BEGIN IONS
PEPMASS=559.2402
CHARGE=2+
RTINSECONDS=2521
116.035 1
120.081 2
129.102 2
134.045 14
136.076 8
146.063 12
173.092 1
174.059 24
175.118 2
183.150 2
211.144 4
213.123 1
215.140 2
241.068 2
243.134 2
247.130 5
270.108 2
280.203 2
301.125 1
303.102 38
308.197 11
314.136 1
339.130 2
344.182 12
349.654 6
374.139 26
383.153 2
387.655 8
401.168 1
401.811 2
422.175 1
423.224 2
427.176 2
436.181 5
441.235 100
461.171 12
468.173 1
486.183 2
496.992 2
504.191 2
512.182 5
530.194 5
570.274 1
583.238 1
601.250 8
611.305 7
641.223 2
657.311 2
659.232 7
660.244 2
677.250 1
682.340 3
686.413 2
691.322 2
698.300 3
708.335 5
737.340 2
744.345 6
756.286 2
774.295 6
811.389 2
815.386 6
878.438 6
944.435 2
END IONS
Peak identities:
134.045  y1
247.130  y2
344.182  y3
441.235  y4
570.274  y5
657.311  y6
744.345  y7
815.386  y8
174.059  b1
303.102  b2
374.139  b3
461.171  b4
677.250  b6
774.295  b7
116.035  y1-H2O
423.224  y4-H2O
530.194  b5-H2O
659.232  b6-H2O
756.286  b7-H2O
146.063  a1
183.150  internal-PL-CO
211.144  internal-PL
308.197  internal-PPL
314.136  internal-SEP
401.168  internal-SSEP
Leading candidate: [+42.0106]-MEASSEPPLD - near certain
Modified residues: acetylation on the N-terminus
Calculated mass: 1116.4645 Da
Mass error: +1.2 ppm
Share of listed intensity explained: 73%
Bonds covered: 9 of 9
From protein: COMM domain-containing protein 6 (COMMD6, Q7Z4G1)
Protein's organism: Homo sapiens
Residues whose order the peaks leave open: none

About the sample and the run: The sample under study is from Homo sapiens. Ion dissociation was performed by HCD.